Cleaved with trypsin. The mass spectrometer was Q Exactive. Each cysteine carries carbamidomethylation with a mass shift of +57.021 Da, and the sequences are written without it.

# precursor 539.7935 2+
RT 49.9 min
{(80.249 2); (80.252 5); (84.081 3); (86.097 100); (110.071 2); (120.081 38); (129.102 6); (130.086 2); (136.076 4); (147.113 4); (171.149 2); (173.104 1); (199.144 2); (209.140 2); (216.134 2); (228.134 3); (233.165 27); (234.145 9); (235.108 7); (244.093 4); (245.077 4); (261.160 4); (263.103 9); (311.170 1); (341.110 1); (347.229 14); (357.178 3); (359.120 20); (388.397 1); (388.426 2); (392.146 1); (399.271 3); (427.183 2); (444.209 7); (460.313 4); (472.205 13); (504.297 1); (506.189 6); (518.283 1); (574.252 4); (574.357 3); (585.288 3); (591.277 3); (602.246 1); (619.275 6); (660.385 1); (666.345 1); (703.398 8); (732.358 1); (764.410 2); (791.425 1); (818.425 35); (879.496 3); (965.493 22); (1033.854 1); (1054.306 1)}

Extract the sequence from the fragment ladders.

At charge 2+, a precursor m/z of 539.7935 gives a neutral mass of 1077.572 Da.

Start at 19.018 (water plus a proton) and follow the y series from the C-terminus:
y1 147.113: +128.095 = K
y2 234.145: +87.032 = S
y3 347.229: +113.084 = L/I
y4 460.313: +113.084 = L/I
y5 574.357: +114.044 = N
y6 703.398: +129.041 = E
y7 818.425: +115.027 = D
y8 965.493: +147.068 = F
Subtract the last y ion from the whole peptide (MH+): 113.09 = L/I

The b series is read from the N-terminus and starts from a proton (1.007):
b2 261.160: +260.153 = a gap consistent with F + L/I
b? 619.275: +358.115 = an unresolved gap
b? 732.358: +113.083 = L/I
From the last b ion to the whole peptide (MH+, less water): 328.21 = an unresolved gap

Matched peptide: IFDENILSK. Calculated mass: 1077.571 Da. Telling L from I takes more than these masses.

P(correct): 99%
Peaks accounted for:
84.081	imm. K-NH3
86.097	imm. L/I
120.081	imm. F
129.102	y1-H2O+
130.086	y1-NH3+
147.113	y1+
216.134	y2-H2O+
228.134	internal NI
233.165	a2+
234.145	y2+
235.108	internal FD-CO
244.093	internal EN
245.077	internal DE
261.160	b2+
263.103	internal FD
341.110	internal DEN-H2O
347.229	y3+
357.178	internal ENI
359.120	internal DEN
392.146	internal FDE
460.313	y4+
472.205	internal DENI
506.189	internal FDEN
574.357	y5+
591.277	a5+
602.246	b5-NH3+
619.275	b5+
703.398	y6+
732.358	b6+
818.425	y7+
965.493	y8+